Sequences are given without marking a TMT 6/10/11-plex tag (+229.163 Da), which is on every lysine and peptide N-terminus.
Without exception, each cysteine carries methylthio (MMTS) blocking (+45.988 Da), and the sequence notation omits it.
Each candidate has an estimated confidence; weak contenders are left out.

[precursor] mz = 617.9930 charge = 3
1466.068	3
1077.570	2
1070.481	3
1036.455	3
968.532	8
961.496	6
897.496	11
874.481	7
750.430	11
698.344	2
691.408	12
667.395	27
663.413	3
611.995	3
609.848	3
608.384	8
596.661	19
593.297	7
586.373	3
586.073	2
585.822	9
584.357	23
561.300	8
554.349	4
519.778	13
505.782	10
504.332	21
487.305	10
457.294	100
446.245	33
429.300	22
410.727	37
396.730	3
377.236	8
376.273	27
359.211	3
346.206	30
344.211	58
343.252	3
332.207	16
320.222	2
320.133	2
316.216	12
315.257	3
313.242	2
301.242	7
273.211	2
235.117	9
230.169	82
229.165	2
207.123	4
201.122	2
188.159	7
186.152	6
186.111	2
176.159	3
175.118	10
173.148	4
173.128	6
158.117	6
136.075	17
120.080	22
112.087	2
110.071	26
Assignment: NIPHEAFM[+15.9949]YQK (confidence 0.90)
Mods: oxidation on M8
Theoretical neutral mass: 1850.9755 Da
Error: -9.9 ppm
Matched intensity: 77%
Order not shown by the fragments: none
Assignments:
110.071 → imm(H)
120.080 → imm(F)
136.075 → imm(Y)
207.123 → internal-PH-28
230.169 → intact tag
235.117 → internal-PH
316.216 → a1
344.211 → b1
346.206 → b4^2
376.273 → y1
410.727 → b5^2
429.300 → a2
446.245 → b6^2
457.294 → b2
487.305 → y2-17
504.332 → y2
519.778 → b7^2
554.349 → b3
593.297 → b8^2
596.661 → precursor-64^3
611.995 → precursor-18^3
663.413 → a4
667.395 → y3
691.408 → b4
698.344 → y9^2
750.430 → y4-64
897.496 → y5-64
961.496 → y5
968.532 → y6-64

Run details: The study's record names Mus musculus and Rattus norvegicus. Peptides were generated by digestion with trypsin. Mass spectrometer: Q Exactive HF.